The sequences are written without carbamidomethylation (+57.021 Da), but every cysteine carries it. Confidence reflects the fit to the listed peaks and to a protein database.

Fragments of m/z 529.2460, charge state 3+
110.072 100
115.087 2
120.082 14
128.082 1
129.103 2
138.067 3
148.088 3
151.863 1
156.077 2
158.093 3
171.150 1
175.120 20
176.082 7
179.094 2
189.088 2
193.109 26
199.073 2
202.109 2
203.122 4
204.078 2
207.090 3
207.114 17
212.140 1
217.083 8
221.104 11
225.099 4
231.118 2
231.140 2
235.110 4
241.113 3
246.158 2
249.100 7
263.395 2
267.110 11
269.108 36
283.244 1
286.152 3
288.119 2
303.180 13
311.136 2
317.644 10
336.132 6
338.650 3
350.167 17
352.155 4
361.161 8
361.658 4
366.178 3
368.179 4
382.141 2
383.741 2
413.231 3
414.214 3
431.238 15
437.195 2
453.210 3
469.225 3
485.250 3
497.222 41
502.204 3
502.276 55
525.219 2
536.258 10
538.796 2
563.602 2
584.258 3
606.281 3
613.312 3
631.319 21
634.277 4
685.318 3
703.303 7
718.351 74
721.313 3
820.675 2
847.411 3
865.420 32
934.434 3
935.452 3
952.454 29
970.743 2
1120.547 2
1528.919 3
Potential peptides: {"HMVEHSFSEAQGAR": "99%"}
Calculated mass: 1584.7103 Da
Mass error: +3.7 ppm
Matched intensity: 84%
Cleavages seen: 12 of 13
Source protein: Matrilin-4 (MATN4, O95460)
Protein's organism: Homo sapiens
Measured neutral mass: 1584.716 Da
Order not shown by the fragments: H1-M2
Matched peaks: H immonium = 110.072, F immonium = 120.082, y(1)-NH3 = 158.093, y(1) = 175.120, internal SE-CO = 189.088, internal SE-H2O = 199.073, internal MV-CO = 203.122, internal HS-H2O = 207.090, internal SF-CO = 207.114, internal SE = 217.083, internal HS = 225.099, internal MV = 231.118, internal SF = 235.110, a(2) = 241.113, y(2) = 246.158, internal EH-H2O = 249.100, internal EH = 267.110, b(2) = 269.108, y(3)-NH3 = 286.152, internal SEA = 288.119, y(3) = 303.180, b(5)++ = 317.644, b(3)-H2O = 350.167, b(6)-H2O++ = 352.155, b(6)++ = 361.161, internal VEH = 366.178, b(3) = 368.179, y(4)-H2O = 413.231, y(4)-NH3 = 414.214, y(4) = 431.238, internal VEHS = 453.210, a(4) = 469.225, y(5)-NH3 = 485.250, b(4) = 497.222, y(5) = 502.276, y(10)-H2O++ = 536.258, a(5) = 606.281, y(6)-H2O = 613.312, y(6) = 631.319, b(5) = 634.277, b(6)-H2O = 703.303, y(7) = 718.351, b(6) = 721.313, y(8)-H2O = 847.411, y(8) = 865.420, y(9)-H2O = 934.434, y(9) = 952.454

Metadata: The sample derives from Homo sapiens. Peptides were produced with trypsin as the protease. Dissociation method: HCD.